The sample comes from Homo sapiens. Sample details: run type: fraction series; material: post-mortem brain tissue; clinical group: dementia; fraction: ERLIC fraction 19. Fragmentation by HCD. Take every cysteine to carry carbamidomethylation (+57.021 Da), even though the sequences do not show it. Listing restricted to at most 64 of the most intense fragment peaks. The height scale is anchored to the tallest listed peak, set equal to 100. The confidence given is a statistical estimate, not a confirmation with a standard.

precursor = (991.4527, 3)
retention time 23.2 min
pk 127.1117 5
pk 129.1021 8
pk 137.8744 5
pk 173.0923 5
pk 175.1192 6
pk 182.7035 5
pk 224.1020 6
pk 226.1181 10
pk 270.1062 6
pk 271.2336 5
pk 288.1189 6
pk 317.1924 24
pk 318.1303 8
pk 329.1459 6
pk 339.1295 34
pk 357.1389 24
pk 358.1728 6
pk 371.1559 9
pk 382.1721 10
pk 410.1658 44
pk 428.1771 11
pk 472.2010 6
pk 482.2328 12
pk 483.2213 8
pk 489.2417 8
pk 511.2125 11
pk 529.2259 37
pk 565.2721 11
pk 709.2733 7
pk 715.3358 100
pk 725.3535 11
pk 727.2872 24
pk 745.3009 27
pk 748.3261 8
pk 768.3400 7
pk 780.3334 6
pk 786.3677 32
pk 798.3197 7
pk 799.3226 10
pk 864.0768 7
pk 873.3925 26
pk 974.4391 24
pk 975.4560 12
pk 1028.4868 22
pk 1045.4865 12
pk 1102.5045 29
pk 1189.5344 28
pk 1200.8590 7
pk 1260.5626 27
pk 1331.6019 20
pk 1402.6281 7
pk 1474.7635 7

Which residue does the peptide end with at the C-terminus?
R, arginine.

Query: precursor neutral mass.
That works out to 2971.336 Da: (m/z − 1.00728) × 3.

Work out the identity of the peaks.
175.1192 -> y1, 317.1924 -> y3, 489.2417 -> y5, 715.3358 -> y7, 358.1728 -> y7++, 786.3677 -> y8, 873.3925 -> y9, 974.4391 -> y10, 1045.4865 -> y11, 1102.5045 -> y12, 1189.5344 -> y13, 1260.5626 -> y14, 1331.6019 -> y15, 1402.6281 -> y16, 1028.4868 -> y25++, 270.1062 -> b3, 357.1389 -> b4, 428.1771 -> b5, 529.2259 -> b6, 745.3009 -> b8, 339.1295 -> b4-H2O, 410.1658 -> b5-H2O, 511.2125 -> b6-H2O, 727.2872 -> b8-H2O, 798.3197 -> b9-H2O, 799.3226 -> b9-NH3, 329.1459 -> a4, 173.0923 -> int AT, 226.1181 -> int PGA, 288.1189 -> int ATD, 318.1303 -> int TDT

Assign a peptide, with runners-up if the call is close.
{"[Gln->pyro-Glu]-QSASATDTATPGAAGGATAAAASGATSAPEGDAAR": "almost certain"}